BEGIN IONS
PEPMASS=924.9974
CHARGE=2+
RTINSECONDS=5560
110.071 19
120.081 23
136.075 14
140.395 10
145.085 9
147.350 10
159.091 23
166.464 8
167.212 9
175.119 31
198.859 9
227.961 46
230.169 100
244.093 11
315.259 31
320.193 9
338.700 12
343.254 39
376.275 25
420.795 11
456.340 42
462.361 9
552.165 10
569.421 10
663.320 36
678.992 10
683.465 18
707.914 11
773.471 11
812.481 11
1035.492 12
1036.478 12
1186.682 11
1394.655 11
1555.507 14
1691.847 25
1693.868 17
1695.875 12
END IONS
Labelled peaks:
| m/z | ion |
|---|---|
| 159.09 | immonium W |
| 175.12 | y1 |
| 230.17 | cleaved tag |
| 315.26 | a1 |
| 343.25 | b1 |
| 456.34 | b2 |
| 569.42 | b3 |
| 663.32 | y5 |
| 683.47 | b4 |
| 1035.49 | y9 |
Candidate: (+229.16)-LLINMSIGDWTSNR (0.99)
Mods: a TMT 6/10/11-plex tag on the N-terminus
Molecular formula: C78[13C]4H134N21[15N]O24S
Theoretical neutral mass: 1847.9767 Da
Mass error: +1.9 ppm
Explained intensity: 47%
Bonds covered: 7 of 13
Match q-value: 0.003
Source protein: Replication protein A 70 kDa DNA-binding subunit (RPA1, Q24492)
Protein positions: 497-510
Taxon: Drosophila melanogaster

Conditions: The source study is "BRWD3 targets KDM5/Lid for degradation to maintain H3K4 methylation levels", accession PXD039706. Material from Drosophila melanogaster was analysed. The sample: material: embryos; time: 18-24 h after egg laying; extract: anti-HA immunoprecipitation; mixed conditions: BRWD3-HA IP and Oregon-R control IP, 3 replicates each. Proteolysis: trypsin. The spectra come from Orbitrap Fusion, and fragmentation was by HCD.